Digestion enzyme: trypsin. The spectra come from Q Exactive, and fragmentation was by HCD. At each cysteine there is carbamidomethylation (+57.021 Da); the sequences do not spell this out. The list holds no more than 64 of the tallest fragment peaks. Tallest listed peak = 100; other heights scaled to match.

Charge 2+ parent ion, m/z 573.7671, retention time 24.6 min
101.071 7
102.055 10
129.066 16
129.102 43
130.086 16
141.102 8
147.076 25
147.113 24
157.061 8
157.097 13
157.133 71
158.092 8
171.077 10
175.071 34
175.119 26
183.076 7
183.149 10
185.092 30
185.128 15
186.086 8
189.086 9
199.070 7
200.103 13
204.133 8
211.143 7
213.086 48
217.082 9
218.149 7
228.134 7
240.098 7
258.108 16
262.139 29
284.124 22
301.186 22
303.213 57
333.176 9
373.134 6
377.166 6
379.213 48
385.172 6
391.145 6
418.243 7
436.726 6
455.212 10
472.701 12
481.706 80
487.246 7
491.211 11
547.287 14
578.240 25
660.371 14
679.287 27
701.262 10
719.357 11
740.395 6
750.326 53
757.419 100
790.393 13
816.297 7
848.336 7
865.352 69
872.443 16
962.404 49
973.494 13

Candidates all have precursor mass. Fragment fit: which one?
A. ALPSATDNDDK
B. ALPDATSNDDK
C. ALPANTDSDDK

Answer: B
b and y ions matched in the spectrum: 8 for A, 11 for B and 7 for C.

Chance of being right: 0.99
Ion assignments: 481.706: y9²⁺, 157.133: a2, 865.352: y8, 750.326: y7, 962.404: y9, 129.102: y1-H2O, 262.139: y2, 679.287: y6, 578.240: y5, 147.113: y1, 284.124: internal-PDA, 130.086: y1-NH3, 185.128: b2, 472.701: y9-H2O²⁺, 491.211: y4, 385.172: internal-PDAT, 377.166: y3
Probable second peptide in the scan: SSTDPLEDKR, 2+, precursor 574.28. Ions: 175.071: b2, 175.119: y1, 303.213: y2, 391.145: b4, 418.243: y3, 660.371: y5, 757.419: y6, 872.443: y7, 973.494: y8